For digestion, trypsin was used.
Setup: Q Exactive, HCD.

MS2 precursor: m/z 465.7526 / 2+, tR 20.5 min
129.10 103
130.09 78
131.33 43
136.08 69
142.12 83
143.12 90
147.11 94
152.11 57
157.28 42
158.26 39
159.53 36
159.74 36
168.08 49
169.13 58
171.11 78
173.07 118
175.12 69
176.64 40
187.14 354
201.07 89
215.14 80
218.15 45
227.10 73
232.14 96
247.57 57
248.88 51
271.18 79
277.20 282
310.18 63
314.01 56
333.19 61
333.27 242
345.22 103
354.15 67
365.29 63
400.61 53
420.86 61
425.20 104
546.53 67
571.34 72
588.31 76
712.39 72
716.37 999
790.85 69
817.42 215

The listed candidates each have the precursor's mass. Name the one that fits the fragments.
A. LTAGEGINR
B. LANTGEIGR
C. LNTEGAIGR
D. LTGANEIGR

Answer D: LTGANEIGR. Matched b and y fragment ions: 5 for A, 4 for B, 4 for C and 7 for D.

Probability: 99%
Assignments:
143.12	int IG-CO
171.11	int IG
175.12	y1
187.14	a2
215.14	b2
232.14	y2
345.22	y3
588.31	y5
716.37	y7
817.42	y8